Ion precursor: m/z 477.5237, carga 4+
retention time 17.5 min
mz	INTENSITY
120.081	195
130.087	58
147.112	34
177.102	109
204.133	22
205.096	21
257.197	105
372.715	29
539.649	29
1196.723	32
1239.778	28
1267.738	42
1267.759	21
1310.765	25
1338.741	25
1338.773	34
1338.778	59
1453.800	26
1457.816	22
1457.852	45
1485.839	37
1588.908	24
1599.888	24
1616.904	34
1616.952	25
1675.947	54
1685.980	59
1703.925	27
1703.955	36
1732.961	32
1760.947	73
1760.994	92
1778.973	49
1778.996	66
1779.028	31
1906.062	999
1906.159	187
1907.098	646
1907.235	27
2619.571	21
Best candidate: GFGRIGRLVTRAAFNSGK 90%
Modified residues: none
Formula: C84H139N29O22
Theoretical neutral mass: 1906.0649 Da
Share of listed intensity explained: 24%
Bond coverage: 5 of 17
Protein: Glyceraldehyde-3-phosphate dehydrogenase (GAPDH, P04406)
Residues: 10-27
Protein's organism: Homo sapiens
Measured neutral mass: 1906.066 Da
Stretches of unproven order: G1-F2, G3-R7, L8-N15
Fragment ions:
| m/z | ion |
|---|---|
| 120.081 | F immonium |
| 177.102 | a2 |
| 1760.947 | b17 |
| 130.087 | y1-NH3 |
| 1675.947 | a16 |
| 1267.738 | b12-NH3 |
| 1485.839 | b14-NH3 |
| 1616.904 | b15 |
| 1338.773 | b13-NH3 |
| 147.112 | y1 |
| 1732.961 | a17 |
| 372.715 | b7++ |
| 1703.925 | b16 |
| 1599.888 | b15-NH3 |
| 1588.908 | a15 |
| 204.133 | y2 |
| 205.096 | b2 |

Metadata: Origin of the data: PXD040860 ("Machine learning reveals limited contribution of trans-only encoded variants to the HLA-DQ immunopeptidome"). The sample originates from Homo sapiens. The sample: run type: fraction series; strain: IHW09100; material: HLA-homozygous B lymphoblastoid cells; medium: RPMI with 15% fetal bovine serum and sodium pyruvate; extract: HLA-DQ-bound peptides (SPVL3 antibody affinity eluate); fraction: RP-HPLC fraction 22. Enzyme: none (no digestion step). Note that the instrument was TripleTOF 5600.